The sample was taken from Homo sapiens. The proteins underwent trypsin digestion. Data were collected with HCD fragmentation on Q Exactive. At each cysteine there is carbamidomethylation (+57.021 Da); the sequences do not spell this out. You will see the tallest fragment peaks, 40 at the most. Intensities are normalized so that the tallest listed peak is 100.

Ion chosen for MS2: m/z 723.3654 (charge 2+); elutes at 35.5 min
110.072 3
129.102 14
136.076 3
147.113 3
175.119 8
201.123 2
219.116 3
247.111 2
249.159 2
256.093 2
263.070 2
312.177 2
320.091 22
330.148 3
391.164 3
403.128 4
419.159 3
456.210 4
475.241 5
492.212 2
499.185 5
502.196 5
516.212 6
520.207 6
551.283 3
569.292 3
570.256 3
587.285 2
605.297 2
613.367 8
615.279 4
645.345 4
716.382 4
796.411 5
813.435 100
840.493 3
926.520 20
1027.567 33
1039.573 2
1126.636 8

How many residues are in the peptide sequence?
Length: 13 residues.

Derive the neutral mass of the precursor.
That works out to 1444.716 Da: (m/z − 1.00728) × 2.

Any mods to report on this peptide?
Reportable modification: yes; oxidation on M3.

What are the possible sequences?
GDM[Oxidation]VTLPAGIYHR
Match confidence: almost certain

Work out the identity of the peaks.
- 813.44: y7
- 1027.57: y9
- 320.09: b3
- 926.52: y8
- 175.12: y1
- 1126.64: y10
- 520.21: b5
- 796.41: y7-17
- 475.24: y3
- 502.20: b5-18
- 716.38: y6
- 645.35: y5
- 456.21: b5-64
- 615.28: b6-18
- 136.08: immonium Y
- 391.16: a4
- 110.07: immonium H
- 219.12: int. M[Oxidation]V-28
- 569.29: b6-64
- 419.16: b4
- 256.09: b3-64
- 312.18: y2
- 263.07: int. DM[Oxidation]
- 247.11: int. M[Oxidation]V
- 492.21: a5
- 201.12: int. VT

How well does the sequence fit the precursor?
Theoretical m/z 723.3639; mass error +2.0 ppm.

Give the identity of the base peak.
m/z 813.435 represents y7, namely the last 7 residues (PAGIYHR), charge 1+.

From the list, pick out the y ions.
y1, y2, y3, y5, y6, y7, y8, y9 and y10.

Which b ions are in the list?
b3, b4 and b5.